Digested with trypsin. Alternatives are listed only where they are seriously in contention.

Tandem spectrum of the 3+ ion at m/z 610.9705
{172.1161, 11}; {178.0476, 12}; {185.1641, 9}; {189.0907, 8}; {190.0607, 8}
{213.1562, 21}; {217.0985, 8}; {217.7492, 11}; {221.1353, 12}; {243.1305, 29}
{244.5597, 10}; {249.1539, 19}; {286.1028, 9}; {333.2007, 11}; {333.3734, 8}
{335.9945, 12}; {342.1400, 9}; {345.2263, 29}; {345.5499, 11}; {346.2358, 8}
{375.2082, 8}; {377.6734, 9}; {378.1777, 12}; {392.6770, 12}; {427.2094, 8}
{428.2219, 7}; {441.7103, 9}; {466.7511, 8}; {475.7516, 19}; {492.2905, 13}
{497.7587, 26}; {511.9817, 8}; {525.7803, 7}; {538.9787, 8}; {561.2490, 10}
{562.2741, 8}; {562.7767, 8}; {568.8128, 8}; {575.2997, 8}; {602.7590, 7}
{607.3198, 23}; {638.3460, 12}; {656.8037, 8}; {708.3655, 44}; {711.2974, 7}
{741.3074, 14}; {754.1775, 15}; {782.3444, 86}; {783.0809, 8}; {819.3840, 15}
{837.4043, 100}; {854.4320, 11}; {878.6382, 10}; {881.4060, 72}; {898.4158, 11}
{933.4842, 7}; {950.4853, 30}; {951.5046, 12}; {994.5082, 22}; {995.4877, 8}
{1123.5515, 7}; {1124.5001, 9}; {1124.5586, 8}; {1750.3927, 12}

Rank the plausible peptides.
{"VSQHGSDAVIETDFGLR": "secure, 99%"}

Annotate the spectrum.
185.1641 = internal-VI-CO; 213.1562 = internal-VI; 243.1305 = internal-IE; 345.2263 = y3; 346.2358 = y3 isotope; 466.7511 = y8-H2O 2+; 475.7516 = y8 2+; 492.2905 = y4; 497.7587 = b10 2+; 562.2741 = b11 2+; 562.7767 = b11 2+ isotope; 607.3198 = y5; 708.3655 = y6; 711.2974 = b7; 782.3444 = b8; 819.3840 = y7-H2O; 837.4043 = y7; 881.4060 = b9; 933.4842 = y8-NH3; 950.4853 = y8; 951.5046 = y8 isotope; 994.5082 = b10; 1123.5515 = b11; 1124.5586 = b11 isotope

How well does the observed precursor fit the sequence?
m/z (calc) = 610.9709; error = -0.6 ppm.